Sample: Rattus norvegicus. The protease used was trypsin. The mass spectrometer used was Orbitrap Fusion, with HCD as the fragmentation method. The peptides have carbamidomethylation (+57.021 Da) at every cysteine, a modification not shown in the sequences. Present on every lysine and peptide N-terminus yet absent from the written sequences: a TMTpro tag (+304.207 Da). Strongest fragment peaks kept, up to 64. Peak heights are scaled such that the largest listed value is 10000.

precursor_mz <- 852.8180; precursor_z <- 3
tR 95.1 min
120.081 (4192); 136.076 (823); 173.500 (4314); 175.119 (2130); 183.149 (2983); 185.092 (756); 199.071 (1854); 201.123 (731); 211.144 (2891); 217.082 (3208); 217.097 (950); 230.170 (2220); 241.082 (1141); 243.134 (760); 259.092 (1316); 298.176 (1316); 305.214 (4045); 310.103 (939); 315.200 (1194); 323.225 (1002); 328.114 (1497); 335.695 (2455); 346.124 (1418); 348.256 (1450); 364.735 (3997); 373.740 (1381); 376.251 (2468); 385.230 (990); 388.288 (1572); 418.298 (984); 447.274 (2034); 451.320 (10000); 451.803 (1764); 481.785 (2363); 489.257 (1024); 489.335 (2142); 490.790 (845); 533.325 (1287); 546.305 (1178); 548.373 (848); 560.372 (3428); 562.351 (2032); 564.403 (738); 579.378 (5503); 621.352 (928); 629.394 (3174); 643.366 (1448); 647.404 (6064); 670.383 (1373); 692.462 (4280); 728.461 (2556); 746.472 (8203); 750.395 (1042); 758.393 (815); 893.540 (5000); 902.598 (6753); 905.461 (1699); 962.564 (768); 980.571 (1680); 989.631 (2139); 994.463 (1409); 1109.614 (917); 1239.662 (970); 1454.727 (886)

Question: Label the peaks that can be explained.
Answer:
mz,ion
120.08,immonium F
183.15,PL-CO internal
185.09,SP internal
199.07,SE-H2O internal
201.12,LS internal
211.14,PL internal
217.08,SE internal
241.08,EE-H2O internal
243.13,EL internal
259.09,EE internal
298.18,LSP internal
305.21,tag ion
328.11,SEE-H2O internal
346.12,SEE internal
348.26,a(1)
376.25,b(1)
451.32,y(1)
451.80,y(5)++
489.34,b(2)
560.37,b(3)
562.35,y(2)-NH3
579.38,y(2)
629.39,b(4)-H2O
647.40,b(4)
692.46,y(3)
728.46,b(5)-H2O
746.47,b(5)
893.54,b(6)
902.60,y(5)
962.56,b(7)-H2O
980.57,b(7)
989.63,y(6)
1109.61,b(8)
1454.73,b(11)

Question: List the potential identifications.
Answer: ALASVFSEESELSPLLQK (99%)

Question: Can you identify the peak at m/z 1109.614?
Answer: The annotation at m/z 1109.614 is b(8), which stands for the first 8 residues (ALASVFSE), charge 1+.

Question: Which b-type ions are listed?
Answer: b1, b2, b3, b4, b5, b6, b7, b8 and b11.